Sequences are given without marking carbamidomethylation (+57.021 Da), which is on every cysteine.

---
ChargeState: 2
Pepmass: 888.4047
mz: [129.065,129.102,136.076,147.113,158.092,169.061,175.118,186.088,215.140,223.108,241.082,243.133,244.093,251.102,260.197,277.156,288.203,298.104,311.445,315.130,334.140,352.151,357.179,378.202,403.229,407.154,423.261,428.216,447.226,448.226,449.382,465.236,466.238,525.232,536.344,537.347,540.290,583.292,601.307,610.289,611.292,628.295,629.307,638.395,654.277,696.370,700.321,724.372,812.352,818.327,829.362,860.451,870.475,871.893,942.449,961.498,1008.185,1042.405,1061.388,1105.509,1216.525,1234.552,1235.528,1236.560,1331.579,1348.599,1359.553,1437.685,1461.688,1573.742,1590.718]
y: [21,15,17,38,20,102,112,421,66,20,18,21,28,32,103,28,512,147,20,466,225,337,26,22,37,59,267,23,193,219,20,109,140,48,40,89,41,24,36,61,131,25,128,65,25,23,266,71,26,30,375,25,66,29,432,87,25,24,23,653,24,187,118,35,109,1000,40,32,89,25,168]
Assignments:
136.076 → imm(Y)
158.092 → a2
169.061 → b2-17
175.118 → y1
186.088 → b2
215.140 → EI-28 internal
243.133 → EI internal
244.093 → NE internal
277.156 → YI internal
288.203 → y2
298.104 → b3-17
315.130 → b3
357.179 → EIN internal
403.229 → y3
407.154 → NEY internal
428.216 → b4
525.232 → b5-17
540.290 → y4
654.277 → b6-17
700.321 → y5
829.362 → y6
942.449 → y7
1105.509 → y8
1234.552 → y9
1331.579 → y10-17
1348.599 → y10
1461.688 → y11
1590.718 → y12
Best hit: GQEINEYIECHDIR (99%)
Monoisotopic mass: 1774.7944 Da; Mass error: +0.2 ppm; Explained intensity: 64%; Protein match: Prefoldin subunit 2 (LOC113505915, A0A7E5WVM7); Protein positions: 104-117; Order not fixed by the main ion series: G1-Q2

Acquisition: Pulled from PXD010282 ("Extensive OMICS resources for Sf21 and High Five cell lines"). Species in the dataset: Spodoptera frugiperda and Trichoplusia ni. The digesting enzyme was trypsin. Processing: isotope clusters collapsed and converted to charge 1; other peaks left as measured.